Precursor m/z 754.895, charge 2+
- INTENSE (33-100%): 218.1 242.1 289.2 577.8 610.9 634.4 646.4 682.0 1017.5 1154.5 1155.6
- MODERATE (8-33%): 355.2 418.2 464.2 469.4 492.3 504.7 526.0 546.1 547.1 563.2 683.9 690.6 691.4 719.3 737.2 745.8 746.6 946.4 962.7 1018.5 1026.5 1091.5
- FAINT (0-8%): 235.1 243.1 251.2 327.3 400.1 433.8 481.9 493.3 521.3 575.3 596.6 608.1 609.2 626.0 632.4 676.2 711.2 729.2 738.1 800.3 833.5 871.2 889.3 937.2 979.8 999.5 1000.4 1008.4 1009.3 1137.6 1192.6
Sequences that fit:
1) AAVIHANREEEAAK (firm)
Calculated monoisotopic mass: 1507.7743 Da
Explained intensity: 77%
From protein: Protein DegV (degV, P32436)
Order not fixed by the main ion series: N7-R8
Ion assignments: 646.4: b12++; 242.1: b3; 1154.5: y10; 577.8: y10++; 682.0: b13++; 610.9: b11++; 1017.5: y9; 634.4: y11++; 1155.6: y10 isotope; 218.1: y2; 289.2: y3; 745.8: prec-H2O++; 683.9: y12++; 492.3: b5; 946.4: y8; 418.2: y4; 464.2: a5; 563.2: b6; 1091.5: b10; 1018.5: y9 isotope; 719.3: y13++; 547.1: y5; 355.2: b4; 1000.4: y9-NH3; 400.1: y4-H2O; 327.3: a4; 1137.6: y10-NH3; 1192.6: a11; 676.2: y6; 493.3: b5 isotope; 833.5: b8; 999.5: y9-H2O

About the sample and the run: The origin of the sample is Bacillus subtilis subsp. subtilis NCIB 3610 = ATCC 6051 = DSM 10. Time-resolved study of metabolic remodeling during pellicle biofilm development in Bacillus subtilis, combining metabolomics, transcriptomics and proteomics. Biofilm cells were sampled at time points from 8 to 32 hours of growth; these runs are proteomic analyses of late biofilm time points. Sample details: strain: NCIB 3610; material: pellicle biofilm cells; time: 28 h. Protease for the digest: trypsin. Fragmentation | HCD. Fragment masses are of low resolution, good to about 0.5 m/z.